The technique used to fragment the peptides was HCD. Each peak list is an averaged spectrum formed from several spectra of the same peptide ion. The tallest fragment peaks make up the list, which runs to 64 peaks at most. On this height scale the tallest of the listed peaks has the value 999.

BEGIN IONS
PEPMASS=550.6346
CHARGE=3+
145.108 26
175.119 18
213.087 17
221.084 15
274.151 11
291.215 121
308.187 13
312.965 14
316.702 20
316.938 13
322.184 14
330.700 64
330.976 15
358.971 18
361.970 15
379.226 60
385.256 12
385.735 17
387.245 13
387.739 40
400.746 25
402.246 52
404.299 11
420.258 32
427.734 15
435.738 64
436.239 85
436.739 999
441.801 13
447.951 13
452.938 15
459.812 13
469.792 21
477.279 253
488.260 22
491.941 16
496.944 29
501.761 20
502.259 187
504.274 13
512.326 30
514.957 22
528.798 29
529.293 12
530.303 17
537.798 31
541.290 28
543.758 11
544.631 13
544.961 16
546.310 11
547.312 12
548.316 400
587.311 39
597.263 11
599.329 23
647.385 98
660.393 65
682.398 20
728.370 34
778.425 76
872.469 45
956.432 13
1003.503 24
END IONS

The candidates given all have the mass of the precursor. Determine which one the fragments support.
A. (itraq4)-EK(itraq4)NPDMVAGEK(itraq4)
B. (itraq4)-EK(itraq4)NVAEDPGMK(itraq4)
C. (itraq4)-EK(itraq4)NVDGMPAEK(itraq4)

(itraq4)-EK(itraq4)NPDMVAGEK(itraq4) (A).

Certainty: 0.99
Peaks accounted for:
mz,ion
145.11,whole tag
213.09,int PD
274.15,b1
291.22,y1
322.18,b3-NH3²⁺
330.70,b3²⁺
379.23,b4²⁺
387.25,int K(itraq4)N
402.25,y2-H2O
420.26,y2
427.73,b5-H2O²⁺
436.74,b5²⁺
477.28,y3
502.26,b6²⁺
530.30,y4-H2O
544.63,p-H2O³⁺
544.96,p-NH3³⁺
548.32,y4
587.31,b8²⁺
599.33,int K(itraq4)NPD
647.39,y5
660.39,b3
778.43,y6
872.47,b5
1003.50,b6